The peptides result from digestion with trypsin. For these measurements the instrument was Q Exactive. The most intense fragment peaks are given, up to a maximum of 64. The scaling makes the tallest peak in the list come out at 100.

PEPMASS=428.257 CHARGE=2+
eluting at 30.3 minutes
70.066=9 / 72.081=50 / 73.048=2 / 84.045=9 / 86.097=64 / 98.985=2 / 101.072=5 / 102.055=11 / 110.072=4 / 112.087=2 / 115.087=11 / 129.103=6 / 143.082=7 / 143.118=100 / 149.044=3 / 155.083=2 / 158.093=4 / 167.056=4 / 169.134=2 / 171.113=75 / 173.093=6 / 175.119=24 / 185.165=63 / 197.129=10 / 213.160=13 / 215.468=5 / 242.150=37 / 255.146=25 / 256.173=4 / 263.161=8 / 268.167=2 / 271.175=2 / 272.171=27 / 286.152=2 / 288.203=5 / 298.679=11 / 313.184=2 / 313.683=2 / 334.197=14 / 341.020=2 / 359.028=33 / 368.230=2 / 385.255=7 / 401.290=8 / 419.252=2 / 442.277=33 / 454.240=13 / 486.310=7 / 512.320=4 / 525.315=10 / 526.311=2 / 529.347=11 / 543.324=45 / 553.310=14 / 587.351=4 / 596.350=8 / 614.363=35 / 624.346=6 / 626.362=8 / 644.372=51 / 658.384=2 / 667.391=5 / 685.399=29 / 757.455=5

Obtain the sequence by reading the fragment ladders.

The uncharged mass of the precursor at m/z 428.257 (2+) is 854.499 Da.

y ladder, read from the C-terminal end, beginning with water plus a proton (19.018):
y1 175.119: +156.101 = R
y2 272.171: +97.052 = P
y3 385.255: +113.084 = L/I
y4 442.277: +57.022 = G
y5 543.324: +101.047 = T
y6 614.363: +71.039 = A
y7 685.399: +71.036 = A
How far from the last y ion to MH+? 170.11 = a gap consistent with A + V, or G + L/I

Reading the b ions from the N-terminus, with a proton (1.007) as the start:
b2 171.113: +170.106 = a gap consistent with A + V, or G + L/I
b3 242.150: +71.037 = A
b4 313.184: +71.034 = A

So far the sequence reads [170.106]AATGLPR, with masses in place of the unread parts. I and L are not distinguished.

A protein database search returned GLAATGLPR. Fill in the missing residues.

The gap of 170.106 is GL, calculated 170.106.
The whole peptide comes to 854.497 Da, against 854.499 measured.

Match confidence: high
Annotated peaks: 70.066: immonium P, 86.097: immonium L/I, 112.087: immonium R-NH3, 115.087: internal AA-CO, 143.082: internal AA, 143.118: a2, 155.083: internal AT-H2O, 158.093: y1-NH3, 171.113: b2, 173.093: internal AT, 175.119: y1, 242.150: b3, 255.146: y2-NH3, 263.161: y5-H2O 2+, 268.167: internal GLP, 272.171: y2, 298.679: y6-H2O 2+, 313.184: b4, 334.197: y7-H2O 2+, 368.230: y3-NH3, 385.255: y3, 419.252: p-H2O 2+, 442.277: y4, 525.315: y5-H2O, 543.324: y5, 596.350: y6-H2O, 614.363: y6, 667.391: y7-H2O, 685.399: y7
Probably mixed in: ERPAVAEQLIR, charge 3, m/z 427.91; its peaks: 286.152: b2, 288.203: y2, 401.290: y3, 454.240: b4, 529.347: y4, 553.310: b5, 624.346: b6, 658.384: y5